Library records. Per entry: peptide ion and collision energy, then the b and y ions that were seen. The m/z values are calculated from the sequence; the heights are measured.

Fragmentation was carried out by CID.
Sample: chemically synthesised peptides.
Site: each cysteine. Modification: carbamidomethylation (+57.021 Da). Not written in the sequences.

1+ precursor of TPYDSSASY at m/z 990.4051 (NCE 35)
722.299 | 100 (b7)
809.331 | 85 (b8)
477.198 | 71 (b4)
564.230 | 46 (b5)
651.262 | 29 (b6)
792.305 | 29 (y7)
889.357 | 25 (y8)
362.171 | 15 (b3)
629.241 | 12 (y6)
514.214 | 8 (y5)

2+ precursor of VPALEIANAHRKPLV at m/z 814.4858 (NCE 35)
749.478 | 100 (y6)
699.404 | 33 (b13(2+))
764.952 | 17 (y14(2+))
1118.679 | 9 (y10)
680.907 | 7 (y12(2+))
716.425 | 6 (y13(2+))
1247.722 | 6 (y11)
510.292 | 4 (b5)
650.878 | 4 (b12(2+))
755.946 | 4 (b14(2+))
559.843 | 3 (y10(2+))
624.365 | 3 (y11(2+))
381.250 | 2 (b4)
456.318 | 2 (y4)
934.558 | 2 (y8)
1431.843 | 2 (y13)
612.419 | 1 (y5)
623.376 | 1 (b6)
1360.806 | 1 (y12)

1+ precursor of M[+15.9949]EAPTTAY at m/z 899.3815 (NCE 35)
552.266 | 100 (y5)
718.308 | 92 (b7)
623.304 | 23 (y6)
647.271 | 21 (b6)
348.122 | 10 (b3)
546.223 | 7 (b5)
354.166 | 2 (y3)
277.085 | 1 (b2)

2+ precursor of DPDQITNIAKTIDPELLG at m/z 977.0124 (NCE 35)
939.496 | 100 (b17(2+))
882.954 | 66 (b16(2+))
1425.722 | 35 (b13)
1310.695 | 28 (b12)
528.303 | 20 (y5)
826.412 | 16 (b15(2+))
897.431 | 14 (b8)
1056.594 | 11 (y10)
569.257 | 8 (b5)
643.330 | 8 (y6)
857.461 | 6 (y8)
1096.563 | 6 (b10)
1197.611 | 4 (b11)
456.173 | 3 (b4)
670.304 | 3 (b6)
756.414 | 3 (y7)
784.347 | 3 (b7)
985.556 | 3 (y9)
1384.768 | 3 (y13)
642.364 | 2 (y12(2+))
713.365 | 2 (b13(2+))
968.468 | 2 (b9)
1169.678 | 2 (y11)
1283.721 | 2 (y12)
585.342 | 1 (y11(2+))
1651.817 | 1 (b15)

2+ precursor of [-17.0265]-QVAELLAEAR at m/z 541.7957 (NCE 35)
446.236 | 100 (y4)
637.356 | 83 (b6)
524.271 | 61 (b5)
559.320 | 53 (y5)
375.199 | 45 (y3)
672.404 | 43 (y6)
708.393 | 42 (b7)
411.187 | 29 (b4)
246.156 | 20 (y2)
837.435 | 19 (b8)
436.745 | 12 (y8(2+))
908.472 | 7 (b9)
282.145 | 6 (b3)
801.446 | 4 (y7)
175.119 | 3 (y1)
401.227 | 2 (y7(2+))

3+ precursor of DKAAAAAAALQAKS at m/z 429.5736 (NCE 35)
591.336 | 100 (b13(2+))
371.198 | 26 (b9(2+))
335.680 | 22 (b8(2+))
599.315 | 12 (b7)
528.278 | 11 (b6)
300.161 | 9 (b7(2+))
491.769 | 8 (b11(2+))
670.352 | 8 (b8)
527.288 | 7 (b12(2+))
546.325 | 7 (y5)
415.740 | 6 (y9(2+))
617.362 | 5 (y6)
741.389 | 5 (b9)
264.642 | 2 (b6(2+))
305.182 | 2 (y3)
380.222 | 2 (y8(2+))
386.203 | 2 (b4)
433.241 | 2 (y4)
457.241 | 2 (b5)
1053.569 | 2 (b12)
234.145 | 1 (y2)
309.184 | 1 (y6(2+))
315.166 | 1 (b3)
344.703 | 1 (y7(2+))
586.343 | 1 (y13(2+))
688.399 | 1 (y7)

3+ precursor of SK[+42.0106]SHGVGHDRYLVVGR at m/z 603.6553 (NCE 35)
776.411 | 100 (y14(2+))
732.895 | 50 (y13(2+))
586.320 | 48 (y10(2+))
664.365 | 43 (y12(2+))
431.767 | 22 (y7(2+))
489.280 | 22 (y8(2+))
482.236 | 18 (b4)
635.854 | 11 (y11(2+))
345.177 | 10 (b3)
258.145 | 9 (b2)
638.326 | 8 (b6)
690.344 | 8 (b12(2+))
557.809 | 7 (y9(2+))
706.425 | 7 (y6)
947.433 | 7 (b9)
474.220 | 6 (b9(2+))
539.257 | 6 (b5)
739.879 | 5 (b13(2+))
817.924 | 5 (b15(2+))
430.277 | 3 (y4)
543.361 | 3 (y5)
552.271 | 3 (b10(2+))
789.413 | 3 (b14(2+))
832.406 | 3 (b8)
862.526 | 3 (y7)
416.707 | 2 (b8(2+))
695.347 | 2 (b7)
861.463 | 2 (y15(2+))
272.184 | 1 (y5(2+))